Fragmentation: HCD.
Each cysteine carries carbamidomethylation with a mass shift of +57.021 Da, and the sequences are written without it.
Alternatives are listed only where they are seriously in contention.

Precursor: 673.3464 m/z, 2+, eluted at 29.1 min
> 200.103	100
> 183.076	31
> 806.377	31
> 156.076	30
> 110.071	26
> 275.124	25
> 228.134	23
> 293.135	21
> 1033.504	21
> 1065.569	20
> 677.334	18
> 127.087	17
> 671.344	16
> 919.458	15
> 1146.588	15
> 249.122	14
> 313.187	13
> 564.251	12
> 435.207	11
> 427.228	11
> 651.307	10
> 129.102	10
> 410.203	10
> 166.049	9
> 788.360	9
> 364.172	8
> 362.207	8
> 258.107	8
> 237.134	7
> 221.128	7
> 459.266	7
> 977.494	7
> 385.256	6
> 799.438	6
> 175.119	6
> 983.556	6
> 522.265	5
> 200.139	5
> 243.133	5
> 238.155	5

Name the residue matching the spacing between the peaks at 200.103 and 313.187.
The difference is 113.084, which corresponds to leucine or isoleucine (L/I), residue mass 113.084.

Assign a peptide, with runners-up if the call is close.
AQLNIELEAAHH (secure)

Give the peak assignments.
y1 156.076
y2 293.135
y3 364.172
y4 435.207
y5 564.251
y6 677.334
y7 806.377
y8 919.458
y9 1033.504
y10 1146.588
b2 200.103
b3 313.187
b4 427.228
y2-H2O 275.124
y7-H2O 788.360
b2-NH3 183.076
b4-NH3 410.203
LN-CO internal 200.139
LN internal 228.134
IE internal 243.133
H immonium 110.071